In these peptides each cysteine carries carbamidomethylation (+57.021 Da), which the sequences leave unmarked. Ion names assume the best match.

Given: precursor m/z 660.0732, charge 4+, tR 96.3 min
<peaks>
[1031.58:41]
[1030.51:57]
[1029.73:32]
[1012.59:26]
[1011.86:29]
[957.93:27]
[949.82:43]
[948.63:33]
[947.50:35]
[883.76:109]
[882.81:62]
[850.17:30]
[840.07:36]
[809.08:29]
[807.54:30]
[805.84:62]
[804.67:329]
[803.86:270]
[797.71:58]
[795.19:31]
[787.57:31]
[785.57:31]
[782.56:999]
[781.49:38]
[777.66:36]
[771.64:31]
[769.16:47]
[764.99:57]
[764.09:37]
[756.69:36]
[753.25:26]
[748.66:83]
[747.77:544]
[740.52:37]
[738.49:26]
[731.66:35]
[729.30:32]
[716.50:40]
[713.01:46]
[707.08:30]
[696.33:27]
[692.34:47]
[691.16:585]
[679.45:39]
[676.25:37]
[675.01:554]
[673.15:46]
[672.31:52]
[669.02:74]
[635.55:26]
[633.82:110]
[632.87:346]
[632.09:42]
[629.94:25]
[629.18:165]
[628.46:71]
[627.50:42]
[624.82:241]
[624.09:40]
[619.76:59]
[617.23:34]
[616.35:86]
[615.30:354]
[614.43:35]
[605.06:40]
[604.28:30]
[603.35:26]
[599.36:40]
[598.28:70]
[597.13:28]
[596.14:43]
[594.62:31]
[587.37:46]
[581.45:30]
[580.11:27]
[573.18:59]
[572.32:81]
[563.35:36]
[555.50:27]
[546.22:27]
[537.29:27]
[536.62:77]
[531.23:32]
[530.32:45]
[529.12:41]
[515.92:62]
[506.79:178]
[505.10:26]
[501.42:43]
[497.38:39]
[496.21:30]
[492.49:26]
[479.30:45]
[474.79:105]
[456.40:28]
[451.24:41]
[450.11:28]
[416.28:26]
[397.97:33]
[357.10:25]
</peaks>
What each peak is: 572.32 b10++ | 615.30 b5 | 616.35 b5 M+1 | 675.01 y19+++ | 691.16 y13++ | 747.77 y14++ | 804.67 y15++ | 883.76 y17++ | 1030.51 b9 | 1031.58 b9 M+1
Putative IDs:
- NLCNIPCSALLSSDITASVN[+0.9840]CAKK (0.65)
Precursor neutral mass: 2636.264 Da

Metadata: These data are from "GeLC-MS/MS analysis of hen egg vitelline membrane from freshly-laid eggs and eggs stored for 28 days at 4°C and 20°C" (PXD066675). Organism of origin: Gallus gallus. Recorded for this sample: strain: Lohmann Tradition laying hens; material: egg vitelline membrane; time: 28 days storage; treatment: storage at 20 °C. Cleaved with trypsin. MS used: LTQ Orbitrap Velos. The fragment scans are low resolution (about ±0.5 m/z).